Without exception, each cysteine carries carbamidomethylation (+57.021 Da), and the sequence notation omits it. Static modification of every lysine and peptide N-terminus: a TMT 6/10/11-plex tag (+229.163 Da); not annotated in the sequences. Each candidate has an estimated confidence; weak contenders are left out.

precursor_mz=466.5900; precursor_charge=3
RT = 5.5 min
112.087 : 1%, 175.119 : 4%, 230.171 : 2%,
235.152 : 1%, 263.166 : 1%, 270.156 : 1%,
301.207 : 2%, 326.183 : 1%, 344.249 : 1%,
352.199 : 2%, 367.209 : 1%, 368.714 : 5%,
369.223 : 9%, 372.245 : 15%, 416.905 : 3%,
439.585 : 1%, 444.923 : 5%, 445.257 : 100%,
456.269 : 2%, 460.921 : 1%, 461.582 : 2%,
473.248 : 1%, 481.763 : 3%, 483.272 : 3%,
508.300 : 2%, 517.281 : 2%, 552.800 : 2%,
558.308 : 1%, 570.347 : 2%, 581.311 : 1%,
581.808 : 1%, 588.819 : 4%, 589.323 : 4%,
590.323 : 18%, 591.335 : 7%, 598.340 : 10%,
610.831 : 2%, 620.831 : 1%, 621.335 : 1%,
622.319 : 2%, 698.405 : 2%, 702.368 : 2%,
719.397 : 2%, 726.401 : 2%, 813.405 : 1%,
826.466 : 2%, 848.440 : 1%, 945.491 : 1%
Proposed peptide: AAPEQM[+15.9949]RPPR [0.99]
Modifications: oxidation on M6; Theoretical neutral mass: 1396.7448 Da; Intensity explained: 64%; Backbone bonds with an ion: 7 of 9; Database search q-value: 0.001; Taxon: Chlamydomonas reinhardtii; Residues whose order the peaks leave open: P3-E4
Explained peaks: 112.09 -> R-NH3 immonium; 175.12 -> y1; 230.17 -> cleaved tag; 263.17 -> y4++; 301.21 -> b1; 344.25 -> a2; 352.20 -> y3-NH3; 369.22 -> y3; 372.25 -> b2; 445.26 -> precursor-CH4SO+++; 460.92 -> precursor-NH3+++; 508.30 -> y4-NH3; 570.35 -> a4; 598.34 -> b4; 698.41 -> a5; 726.40 -> b5

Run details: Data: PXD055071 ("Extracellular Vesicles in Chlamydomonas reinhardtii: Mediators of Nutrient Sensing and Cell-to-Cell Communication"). Species: Chlamydomonas reinhardtii. Sample details: material: extracellular vesicles from culture medium. Protein digestion was performed with trypsin. The mass spectrometer used was Orbitrap Fusion, with HCD as the fragmentation method.